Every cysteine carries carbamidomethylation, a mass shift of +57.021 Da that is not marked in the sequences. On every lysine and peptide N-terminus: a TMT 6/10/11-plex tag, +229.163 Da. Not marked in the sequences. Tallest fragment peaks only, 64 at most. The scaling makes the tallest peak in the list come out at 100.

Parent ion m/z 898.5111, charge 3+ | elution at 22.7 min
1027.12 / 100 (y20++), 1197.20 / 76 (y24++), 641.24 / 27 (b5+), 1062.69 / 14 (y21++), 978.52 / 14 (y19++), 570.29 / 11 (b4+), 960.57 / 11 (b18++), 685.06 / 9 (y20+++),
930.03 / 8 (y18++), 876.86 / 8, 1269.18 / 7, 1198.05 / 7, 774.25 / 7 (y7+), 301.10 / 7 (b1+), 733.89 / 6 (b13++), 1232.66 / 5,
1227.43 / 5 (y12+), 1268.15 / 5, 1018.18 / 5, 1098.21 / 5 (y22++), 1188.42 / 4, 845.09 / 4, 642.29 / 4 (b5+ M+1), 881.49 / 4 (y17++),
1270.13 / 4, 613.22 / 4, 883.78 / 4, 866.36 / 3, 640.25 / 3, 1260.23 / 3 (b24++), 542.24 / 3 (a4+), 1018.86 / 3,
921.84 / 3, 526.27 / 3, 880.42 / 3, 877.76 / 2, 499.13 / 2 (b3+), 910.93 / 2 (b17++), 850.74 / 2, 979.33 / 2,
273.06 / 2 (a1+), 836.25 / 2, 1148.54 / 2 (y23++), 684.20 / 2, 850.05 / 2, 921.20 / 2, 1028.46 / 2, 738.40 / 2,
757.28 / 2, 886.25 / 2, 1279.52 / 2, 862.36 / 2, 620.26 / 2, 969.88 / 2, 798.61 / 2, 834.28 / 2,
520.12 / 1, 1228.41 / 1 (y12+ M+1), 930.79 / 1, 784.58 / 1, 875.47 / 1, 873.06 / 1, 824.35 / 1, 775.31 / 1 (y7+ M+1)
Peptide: APTAAPPPPPPSRPSVAVPPPPPNR
Chance of being right: 99%
PTMs: only the fixed ones
Precursor mass error: +3.7 ppm
Explained intensity: 74%
Bonds covered: 12 of 24
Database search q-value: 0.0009
Species: Homo sapiens
Residues the ladder does not order: P9-R13, P14-A17, P19-N24

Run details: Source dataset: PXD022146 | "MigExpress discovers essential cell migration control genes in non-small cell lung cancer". The analysed material came from Homo sapiens. Sample conditions: material: cultured cells (cell lysate); medium: RPMI with 10% FBS. The digest was prepared with trypsin. How were the spectra acquired? On Orbitrap Fusion Lumos, using CID. Expect fragment mass errors of up to 0.5 m/z.